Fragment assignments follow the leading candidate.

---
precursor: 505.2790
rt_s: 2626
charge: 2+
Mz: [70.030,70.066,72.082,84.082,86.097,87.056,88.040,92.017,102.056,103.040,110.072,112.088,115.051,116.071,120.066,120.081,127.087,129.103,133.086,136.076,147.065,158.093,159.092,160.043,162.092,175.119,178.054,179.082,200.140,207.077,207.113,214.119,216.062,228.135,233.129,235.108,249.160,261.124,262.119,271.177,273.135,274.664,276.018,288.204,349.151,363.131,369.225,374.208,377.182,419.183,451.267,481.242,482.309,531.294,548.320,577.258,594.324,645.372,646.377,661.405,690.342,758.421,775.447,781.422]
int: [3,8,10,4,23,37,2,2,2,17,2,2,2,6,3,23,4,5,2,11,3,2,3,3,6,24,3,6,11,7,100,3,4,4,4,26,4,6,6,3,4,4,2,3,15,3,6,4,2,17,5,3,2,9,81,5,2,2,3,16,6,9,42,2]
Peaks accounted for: {"70.066": "imm. P", "86.097": "imm. L/I", "87.056": "imm. N", "112.088": "imm. R-NH3", "120.081": "imm. F", "136.076": "imm. Y", "158.093": "y1-NH3", "175.119": "y1", "200.140": "int NL-CO", "207.113": "a2", "228.135": "int NL", "233.129": "int PY-CO", "235.108": "b2", "261.124": "int PY", "262.119": "int FN", "271.177": "y2-NH3", "274.664": "y4²⁺", "288.204": "y2", "349.151": "b3", "374.208": "int LPY", "451.267": "y3", "531.294": "y4-NH3", "548.320": "y4", "661.405": "y5", "758.421": "y6-NH3", "775.447": "y6"}
Suggested sequence: SFNLPYLR, probability 0.99
Modifications: none; Share of listed intensity explained: 74%; Bond coverage: 6 of 7; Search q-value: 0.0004; Protein: TldD/PmbA family protein (NITINOP_0809, A0A0S4KRE1); Protein positions: 194-201; Species: Candidatus Nitrospira; Order not shown by the fragments: S1-F2

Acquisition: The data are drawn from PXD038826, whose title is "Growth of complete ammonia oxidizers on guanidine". The sample was obtained from Candidatus Nitrospira inopinata. The peptides result from digestion with trypsin. Spectra were recorded on Q Exactive HF using HCD fragmentation.